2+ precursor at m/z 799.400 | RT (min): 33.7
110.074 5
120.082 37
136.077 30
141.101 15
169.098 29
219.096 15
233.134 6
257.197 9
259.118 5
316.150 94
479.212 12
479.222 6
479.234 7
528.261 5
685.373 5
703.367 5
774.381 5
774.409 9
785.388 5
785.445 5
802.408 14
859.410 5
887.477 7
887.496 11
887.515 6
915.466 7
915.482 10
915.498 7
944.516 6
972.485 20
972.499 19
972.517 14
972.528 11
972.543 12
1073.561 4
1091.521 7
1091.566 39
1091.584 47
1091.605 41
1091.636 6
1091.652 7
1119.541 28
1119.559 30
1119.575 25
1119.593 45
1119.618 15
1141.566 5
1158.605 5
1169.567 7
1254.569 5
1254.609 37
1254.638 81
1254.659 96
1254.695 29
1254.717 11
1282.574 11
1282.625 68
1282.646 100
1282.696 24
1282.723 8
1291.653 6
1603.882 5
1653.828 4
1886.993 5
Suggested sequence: ATLRCWALGFYPAE
Posterior probability: 90%
PTMs: none
Molecular formula: C75H108N18O19S
Calculated mass: 1596.7759 Da
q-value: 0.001
Neutral mass: 1596.785 Da
Peak identities: 219.096 [y2] | 316.150 [y3] | 479.212 [y4] | 802.408 [b7] | 915.482 [b8] | 972.517 [b9] | 1119.575 [b10] | 1282.646 [b11] | 528.261 [b5-17] | 785.388 [b7-17] | 774.409 [a7] | 887.496 [a8] | 944.516 [a9] | 1091.584 [a10] | 1254.638 [a11] | 479.234 [FYPA internal] | 120.082 [imm(F)] | 136.077 [imm(Y)]

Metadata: Source organism: Homo sapiens. Experimental condition: run type: fraction series; strain: IHW09004; material: HLA-homozygous B lymphoblastoid cells; medium: RPMI with 15% fetal bovine serum and sodium pyruvate; extract: HLA-DQ-bound peptides (SPVL3 antibody affinity eluate); fraction: RP-HPLC fraction 26. The workflow contained no protease digestion step. Tandem mass spectra were obtained on TripleTOF 5600.